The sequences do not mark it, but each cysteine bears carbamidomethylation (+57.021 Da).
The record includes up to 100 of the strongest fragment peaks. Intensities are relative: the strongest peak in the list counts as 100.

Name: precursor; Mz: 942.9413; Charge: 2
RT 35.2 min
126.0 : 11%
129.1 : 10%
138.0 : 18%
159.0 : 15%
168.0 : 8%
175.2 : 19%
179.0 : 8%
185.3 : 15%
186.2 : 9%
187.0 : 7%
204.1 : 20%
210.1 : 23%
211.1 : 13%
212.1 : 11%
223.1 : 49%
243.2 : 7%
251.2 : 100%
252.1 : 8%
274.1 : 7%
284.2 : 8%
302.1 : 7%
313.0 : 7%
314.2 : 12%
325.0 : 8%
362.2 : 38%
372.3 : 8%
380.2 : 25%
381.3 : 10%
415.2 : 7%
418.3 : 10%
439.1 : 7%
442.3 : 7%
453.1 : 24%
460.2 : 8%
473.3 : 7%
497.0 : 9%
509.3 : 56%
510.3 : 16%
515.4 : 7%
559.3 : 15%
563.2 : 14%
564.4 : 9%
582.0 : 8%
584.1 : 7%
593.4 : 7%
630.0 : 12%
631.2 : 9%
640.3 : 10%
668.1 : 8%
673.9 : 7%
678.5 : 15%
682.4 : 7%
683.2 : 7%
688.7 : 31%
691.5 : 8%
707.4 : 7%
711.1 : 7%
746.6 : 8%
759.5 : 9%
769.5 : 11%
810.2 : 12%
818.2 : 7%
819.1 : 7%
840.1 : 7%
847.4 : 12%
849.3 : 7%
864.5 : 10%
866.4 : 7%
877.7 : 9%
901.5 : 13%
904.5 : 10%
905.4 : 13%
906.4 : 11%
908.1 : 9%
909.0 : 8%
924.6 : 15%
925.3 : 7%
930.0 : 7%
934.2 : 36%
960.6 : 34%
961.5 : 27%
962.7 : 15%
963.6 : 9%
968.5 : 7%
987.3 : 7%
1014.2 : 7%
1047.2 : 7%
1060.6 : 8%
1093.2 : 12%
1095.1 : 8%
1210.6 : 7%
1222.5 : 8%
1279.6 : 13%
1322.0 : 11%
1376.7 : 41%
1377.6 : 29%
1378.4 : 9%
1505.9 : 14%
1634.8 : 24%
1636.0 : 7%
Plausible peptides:
1. HLELAGENPSSDINCTK (0.90)
Elemental formula: C77H125N23O30S
Monoisotopic mass: 1883.8683 Da
Explained intensity: 29%
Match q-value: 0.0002
Measured neutral mass: 1883.868 Da
Residues whose order the peaks leave open: H1-L2, L4-A5, G6-N8, S10-I13, N14-K17
Peak annotations: 1505.9 y14, 1634.8 y15, 818.2 y15++, 251.2 b2, 380.2 b3, 564.4 b5, 864.5 b8, 961.5 b9, 682.4 b13++, 129.1 y1-H2O, 362.2 b3-H2O, 847.4 b8-NH3, 223.1 a2, 593.4 a6, 934.2 precursor-H2O++, 962.7 b9 isotope, 1636.0 y15 isotope

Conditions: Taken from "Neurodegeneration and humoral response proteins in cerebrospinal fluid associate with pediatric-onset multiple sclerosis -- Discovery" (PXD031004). The sample derives from Homo sapiens. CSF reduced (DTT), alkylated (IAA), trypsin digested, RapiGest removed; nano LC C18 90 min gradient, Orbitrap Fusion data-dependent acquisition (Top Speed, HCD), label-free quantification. The sample: material: cerebrospinal fluid; time: first demyelinating attack. Proteolysis: trypsin. The instrument used was Orbitrap Fusion. Fragment tolerance: 0.5 m/z.